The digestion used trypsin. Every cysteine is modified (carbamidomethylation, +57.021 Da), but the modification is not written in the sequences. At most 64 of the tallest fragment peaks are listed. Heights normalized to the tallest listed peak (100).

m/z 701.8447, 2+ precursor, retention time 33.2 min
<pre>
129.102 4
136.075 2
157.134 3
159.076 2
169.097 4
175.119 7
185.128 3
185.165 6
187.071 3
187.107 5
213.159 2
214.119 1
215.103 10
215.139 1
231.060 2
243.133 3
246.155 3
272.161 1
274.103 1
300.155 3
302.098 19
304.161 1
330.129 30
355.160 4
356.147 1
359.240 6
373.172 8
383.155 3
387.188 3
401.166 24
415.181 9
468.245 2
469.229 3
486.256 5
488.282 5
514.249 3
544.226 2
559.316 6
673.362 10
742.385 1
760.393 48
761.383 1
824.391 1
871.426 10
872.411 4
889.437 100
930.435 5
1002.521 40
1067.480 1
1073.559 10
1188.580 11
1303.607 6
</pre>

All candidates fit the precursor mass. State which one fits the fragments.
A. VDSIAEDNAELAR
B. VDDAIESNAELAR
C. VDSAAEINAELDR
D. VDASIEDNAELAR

(B)
Matching b and y ions: 10 for A, 16 for B, 6 for C and 11 for D.

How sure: very high
Fragment annotation:
157.134 internal AI-CO
159.076 internal DA-CO
175.119 y1
185.128 internal AI
187.071 internal DA
187.107 a2
215.103 b2
215.139 internal IE-CO
231.060 internal DD
243.133 internal IE
246.155 y2
300.155 internal DAI
302.098 internal DDA
330.129 b3
359.240 y3
373.172 a4
383.155 b4-H2O
401.166 b4
415.181 internal DDAI
486.256 a5
488.282 y4
514.249 b5
559.316 y5
673.362 y6
742.385 y7-H2O
760.393 y7
871.426 y8-H2O
872.411 y8-NH3
889.437 y8
1002.521 y9
1073.559 y10
1188.580 y11
1303.607 y12